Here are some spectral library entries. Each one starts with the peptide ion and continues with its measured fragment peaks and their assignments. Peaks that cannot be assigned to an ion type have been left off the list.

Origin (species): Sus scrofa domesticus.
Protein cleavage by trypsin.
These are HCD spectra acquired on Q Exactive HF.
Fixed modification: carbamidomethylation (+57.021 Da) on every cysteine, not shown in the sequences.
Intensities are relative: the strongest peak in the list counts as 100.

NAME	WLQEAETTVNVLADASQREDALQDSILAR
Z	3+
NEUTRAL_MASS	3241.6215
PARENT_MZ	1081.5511
#, mz, RA, annotation
1, 242.150, 11, int(LQ)
2, 258.110, 21, int(QE)
3, 272.176, 72, a2
4, 300.171, 34, b2
5, 329.147, 17, int(QEA)
6, 411.205, 12, b3-NH3
7, 428.230, 24, b3
8, 540.251, 10, b4-NH3
9, 557.270, 15, b4
10, 559.356, 79, y5
11, 628.314, 11, b5
12, 836.935, 83, y15++
13, 894.451, 14, y16++
14, 929.965, 25, y17++
15, 986.549, 64, y9
16, 1036.043, 10, y19++
17, 1084.561, 12, y10-NH3
18, 1093.065, 79, y20++
19, 1101.592, 13, y10
20, 1142.597, 48, y21++
21, 1193.127, 64, y22++
22, 1243.655, 100, y23++
23, 1299.657, 27, y24-NH3++
24, 1308.176, 83, y24++
25, 1343.694, 90, y25++
26, 1399.191, 14, y26-H2O++
27, 1399.714, 27, y26-NH3++
28, 1408.207, 62, y26++
29, 1463.733, 50, y27-NH3++
30, 1472.234, 35, y27++
31, 1672.858, 10, y15
$$$$
Reliability: 99%